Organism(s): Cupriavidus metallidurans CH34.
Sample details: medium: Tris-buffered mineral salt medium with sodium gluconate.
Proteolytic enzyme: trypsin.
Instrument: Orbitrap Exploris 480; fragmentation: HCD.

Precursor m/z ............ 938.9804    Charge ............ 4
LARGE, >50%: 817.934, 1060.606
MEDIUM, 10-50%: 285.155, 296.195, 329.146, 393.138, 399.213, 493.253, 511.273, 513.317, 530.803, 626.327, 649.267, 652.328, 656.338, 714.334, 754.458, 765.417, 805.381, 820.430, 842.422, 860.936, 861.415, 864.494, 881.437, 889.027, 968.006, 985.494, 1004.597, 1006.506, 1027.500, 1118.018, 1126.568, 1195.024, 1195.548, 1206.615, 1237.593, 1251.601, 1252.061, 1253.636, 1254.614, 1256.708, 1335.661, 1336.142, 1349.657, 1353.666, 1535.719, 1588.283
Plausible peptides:
  DAGGHIVAVEGLETGEWVLVDC(+57.02)GDAVVHILQPQLR: highly likely
Mods: carbamidomethylation on C22
Monoisotopic mass: 3751.8992 Da
Error: -1.8 ppm
Bonds covered: 9 of 34
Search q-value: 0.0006
Protein: Ribosomal silencing factor RsfS (rsfS, Q1LQA9)
Species: Cupriavidus metallidurans
Order taken from the database: D1-V9, E10-G11, L12-T14, G15-E16, V18-V20, D21-V27, H28-I29, L30-Q31, P32-R35
Fragment matches:
- b9+, 820.430
- b16+, 1535.719
- y8+, 1004.597
- y6+, 754.458
- b14+, 1349.657
- b17++, 861.415
- y4+, 513.317
- b11+, 1006.506
- y15++, 860.936